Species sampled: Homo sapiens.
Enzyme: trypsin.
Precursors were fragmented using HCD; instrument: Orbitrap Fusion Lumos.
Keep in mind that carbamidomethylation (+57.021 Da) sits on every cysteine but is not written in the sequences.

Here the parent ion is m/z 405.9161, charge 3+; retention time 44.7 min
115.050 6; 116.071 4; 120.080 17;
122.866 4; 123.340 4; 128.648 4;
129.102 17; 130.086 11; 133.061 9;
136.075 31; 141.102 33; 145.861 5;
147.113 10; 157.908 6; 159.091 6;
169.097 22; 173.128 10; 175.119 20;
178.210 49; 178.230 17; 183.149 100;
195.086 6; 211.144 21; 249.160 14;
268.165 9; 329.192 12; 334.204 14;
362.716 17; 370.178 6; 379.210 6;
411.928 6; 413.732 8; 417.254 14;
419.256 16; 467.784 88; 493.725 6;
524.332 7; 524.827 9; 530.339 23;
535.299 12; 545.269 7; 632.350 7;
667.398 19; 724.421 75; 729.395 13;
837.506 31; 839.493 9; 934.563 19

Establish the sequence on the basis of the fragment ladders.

Neutral mass 1214.726 Da (precursor m/z 405.9161, 3+).

Here is the y series, read from the C-terminus and starting from water plus a proton (19.018):
y1 175.119: +156.101 = R
y(n) 417.254: +242.135 = maybe E + L/I, or K + N; order not shown
y(n) 530.339: +113.085 = L/I
y(n) 667.398: +137.059 = H
y(n) 724.421: +57.023 = G
y(n) 837.506: +113.085 = L/I
y(n) 934.563: +97.057 = P
Between the last y ion and the whole peptide (MH+): 281.17 = a gap of unknown composition

These steps get as far as [281.17]PLGHL[242.135]R, leaving the gaps open. I and L are not distinguished.

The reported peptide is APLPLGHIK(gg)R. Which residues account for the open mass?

- APL: calculated 281.174, observed 281.17
- K(gg): calculated 242.138, observed 242.135
Calculated mass 1214.725 Da; observed 1214.726 Da.

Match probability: 99%
Assignments: 183.149 = int(PL-CO), 467.784 = y7++, 724.421 = y5, 141.102 = a2, 837.506 = y6, 530.339 = y3, 169.097 = b2, 211.144 = int(PL), 175.119 = y1, 667.398 = y4, 934.563 = y7, 362.716 = y5++, 419.256 = y6++, 417.254 = y2, 334.204 = y4++, 268.165 = int(PLG), 524.332 = y8++, 195.086 = int(GH)